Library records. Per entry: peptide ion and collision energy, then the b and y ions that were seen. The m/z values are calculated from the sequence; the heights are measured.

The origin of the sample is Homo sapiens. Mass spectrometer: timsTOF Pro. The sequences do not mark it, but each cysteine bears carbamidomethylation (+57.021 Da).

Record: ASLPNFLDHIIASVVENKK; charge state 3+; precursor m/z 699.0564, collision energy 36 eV
803.462;100 [y7]
806.956;73 [y14(2+)]
630.325;68 [b6]
389.251;64 [y3]
874.499;60 [y8]
554.793;55 [b10(2+)]
912.504;50 [y16(2+)]
619.367;47 [y11(2+)]
987.583;46 [y9]
617.362;44 [y5]
733.422;35 [y13(2+)]

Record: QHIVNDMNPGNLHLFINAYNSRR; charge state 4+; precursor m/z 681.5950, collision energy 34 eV
695.871;100 [y11(2+)]
592.320;89 [b5]
570.799;82 [y9(2+)]
627.341;78 [y10(2+)]
837.945;78 [y14(2+)]
266.125;73 [b2]
379.209;68 [b3]
838.388;65 [b7]
418.252;60 [y3]
809.434;50 [y13(2+)]
943.493;45 [y16(2+)]
707.347;38 [b6]
752.413;30 [y12(2+)]
952.431;30 [b8]
478.277;30 [b4]
880.438;23 [y7]
886.471;13 [y15(2+)]
1220.548;13 [b11]

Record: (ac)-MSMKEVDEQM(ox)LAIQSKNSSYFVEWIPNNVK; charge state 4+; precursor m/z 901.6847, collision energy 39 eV
571.320;100 [y5]
1245.663;58 [y10]
684.404;53 [y6]
435.745;49 [y7(2+)]
1253.569;44 [b21(2+)]
1054.987;43 [b18(2+)]
870.483;42 [y7]
999.526;35 [y8]
1180.034;35 [b20(2+)]
1306.662;35 [y22(2+)]
1098.594;24 [y9]
649.268;6 [b5]
863.364;6 [b7]

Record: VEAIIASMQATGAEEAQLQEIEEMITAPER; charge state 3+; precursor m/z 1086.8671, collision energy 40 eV
401.214;100 [y3]
573.299;72 [y5]
1288.104;59 [y23(2+)]
472.251;45 [y4]
1222.584;45 [y22(2+)]
1072.512;43 [y19(2+)]
815.433;39 [b8]
686.383;36 [y6]
597.361;34 [b6]
1158.555;34 [y21(2+)]
1243.635;33 [b13]
1075.509;32 [y9]
1123.036;31 [y20(2+)]
817.424;28 [y7]
1014.529;24 [b10]
1115.577;24 [b11]
943.492;23 [b9]
1317.635;20 [y11]
1501.720;20 [b15]
946.466;15 [y8]
526.324;5 [b5]

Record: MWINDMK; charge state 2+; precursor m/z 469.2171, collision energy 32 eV
431.211;100 [b3]
620.307;93 [y5]
507.223;88 [y4]
806.387;60 [y6]
278.153;27 [y2]

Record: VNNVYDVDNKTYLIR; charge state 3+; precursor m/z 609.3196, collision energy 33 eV
454.272;100 [y7(2+)]
700.364;77 [y11(2+)]
793.493;68 [y6]
665.398;66 [y5]
806.920;59 [y13(2+)]
564.350;49 [y4]
1022.563;48 [y8]
1121.631;9 [y9]

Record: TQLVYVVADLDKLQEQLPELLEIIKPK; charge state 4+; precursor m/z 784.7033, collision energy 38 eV
230.114;100 [b2]
590.371;62 [y10(2+)]
646.913;40 [y11(2+)]
803.466;39 [b7]
840.555;36 [y7]
727.471;35 [y6]
372.261;34 [y3]
442.266;33 [b4]
989.530;33 [b9]
1179.735;31 [y10]
485.345;26 [y4]
1167.170;25 [y20(2+)]
1292.819;25 [y11]
704.398;25 [b6]
953.639;21 [y8]
922.494;18 [b16(2+)]
598.429;17 [y5]

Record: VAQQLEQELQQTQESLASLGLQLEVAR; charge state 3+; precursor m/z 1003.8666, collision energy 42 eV
885.515;100 [y8]
926.458;71 [b8]
857.970;60 [y16(2+)]
1039.542;59 [b9]
678.896;57 [y13(2+)]
669.357;56 [b6]
587.351;49 [y5]
797.415;47 [b7]
474.267;45 [y4]
1085.631;44 [y10]
998.599;42 [y9]
922.000;41 [y17(2+)]
540.314;40 [b5]
543.319;39 [y10(2+)]
1167.600;35 [b10]
345.224;33 [y3]
1295.659;33 [b11]
715.410;29 [y6]
1269.753;27 [y12]
1156.668;11 [y11]
828.494;6 [y7]

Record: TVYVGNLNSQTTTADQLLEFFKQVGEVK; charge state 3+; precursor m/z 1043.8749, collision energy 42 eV
1027.544;100 [y18(2+)]
1334.185;100 [y24(2+)]
747.404;97 [b7]
463.255;93 [b4]
634.320;89 [b6]
1135.089;87 [y20(2+)]
1091.573;84 [y19(2+)]
662.369;83 [y11(2+)]
1323.731;79 [y11]
1192.111;77 [y21(2+)]
1210.647;74 [y10]
840.454;73 [y14(2+)]
861.446;70 [b8]
364.187;61 [b3]
520.277;49 [b5]
605.827;32 [y10(2+)]

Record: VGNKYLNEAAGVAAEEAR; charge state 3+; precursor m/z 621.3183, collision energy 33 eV
495.256;100 [b9(2+)]
575.278;82 [y5]
745.384;79 [y7]
504.241;77 [y4]
789.425;71 [b7]
399.235;68 [b4]
646.315;62 [y6]
1117.564;61 [b11]
375.199;60 [y3]
675.382;57 [b6]
989.505;51 [b9]
562.298;45 [b5]
802.405;43 [y8]
744.378;40 [b15(2+)]
873.442;29 [y9]
1216.632;26 [b12]
608.820;7 [b12(2+)]
1463.713;7 [y14]

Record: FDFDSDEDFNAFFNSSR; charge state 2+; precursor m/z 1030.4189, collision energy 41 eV
610.294;100 [y5]
856.300;95 [b7]
525.198;91 [b4]
1448.608;89 [y12]
828.400;88 [y7]
463.226;82 [y4]
1118.395;82 [b9]
727.257;80 [b6]
757.363;76 [y6]
410.171;72 [b3]
612.230;65 [b5]
1303.475;59 [b11]
349.183;55 [y3]
942.443;51 [y8]
971.326;45 [b8]
1089.511;45 [y9]

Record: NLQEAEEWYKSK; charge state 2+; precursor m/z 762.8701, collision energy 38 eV
362.240;100 [y3]
356.193;80 [b3]
525.303;70 [y4]
711.382;62 [y5]
685.315;54 [b6]
228.134;47 [b2]
1040.505;46 [y8]
485.235;45 [b4]
1297.606;38 [y10]
1169.547;34 [y9]
840.425;9 [y6]
969.468;9 [y7]
556.273;9 [b5]

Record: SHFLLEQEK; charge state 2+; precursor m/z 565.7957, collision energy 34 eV
759.425;100 [y6]
372.167;67 [b3]
276.155;56 [y2]
533.257;53 [y4]
646.341;39 [y5]
598.335;30 [b5]
906.493;19 [y7]